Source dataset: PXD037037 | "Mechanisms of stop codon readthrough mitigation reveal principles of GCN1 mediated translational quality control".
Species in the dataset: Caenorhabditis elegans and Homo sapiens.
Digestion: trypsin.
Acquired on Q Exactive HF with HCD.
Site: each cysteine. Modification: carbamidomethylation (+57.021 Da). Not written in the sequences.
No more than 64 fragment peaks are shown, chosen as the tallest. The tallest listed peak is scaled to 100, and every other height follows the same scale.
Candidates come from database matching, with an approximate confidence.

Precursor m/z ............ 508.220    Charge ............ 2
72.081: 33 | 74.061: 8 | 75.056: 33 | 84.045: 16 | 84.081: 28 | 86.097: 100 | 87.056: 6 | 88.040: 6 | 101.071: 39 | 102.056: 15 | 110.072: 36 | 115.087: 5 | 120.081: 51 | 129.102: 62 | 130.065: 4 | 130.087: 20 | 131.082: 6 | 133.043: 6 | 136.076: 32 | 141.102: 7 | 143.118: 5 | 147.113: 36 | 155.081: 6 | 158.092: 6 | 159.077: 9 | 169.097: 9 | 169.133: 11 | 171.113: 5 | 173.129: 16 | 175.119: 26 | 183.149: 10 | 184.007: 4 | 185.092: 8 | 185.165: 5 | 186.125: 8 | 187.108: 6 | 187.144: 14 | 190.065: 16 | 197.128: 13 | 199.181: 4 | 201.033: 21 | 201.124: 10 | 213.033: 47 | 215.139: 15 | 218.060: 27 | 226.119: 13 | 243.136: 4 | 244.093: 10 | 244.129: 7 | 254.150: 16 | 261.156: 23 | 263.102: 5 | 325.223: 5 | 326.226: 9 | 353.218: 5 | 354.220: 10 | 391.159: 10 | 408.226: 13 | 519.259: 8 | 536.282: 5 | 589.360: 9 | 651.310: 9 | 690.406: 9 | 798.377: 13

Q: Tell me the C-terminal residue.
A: It is lysine (K).

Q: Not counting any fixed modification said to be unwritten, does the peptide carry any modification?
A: No, there is none to report.

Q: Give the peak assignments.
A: y1 = 147.113; y2 = 261.156; y3 = 408.226; y4 = 536.282; y5 = 651.310; y6 = 798.377; b2 = 218.060; y1-18 = 129.102; y1-17 = 130.087; y2-17 = 244.129; y4-17 = 519.259; a2 = 190.065; internal FDQ = 391.159; Q-17 immonium = 84.045; K-17 immonium = 84.081; N immonium = 87.056; D immonium = 88.040; Q immonium = 101.071; F immonium = 120.081; C(cam) immonium = 133.043

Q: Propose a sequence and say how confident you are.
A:
  GCFDQFNK: 99%

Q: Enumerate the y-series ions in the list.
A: y1, y2, y3, y4, y5 and y6.

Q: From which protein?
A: Uncharacterized protein F52C9.3 (F52C9.3, Q10123, Caenorhabditis elegans), residues 82 to 89.

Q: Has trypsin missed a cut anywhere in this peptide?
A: None.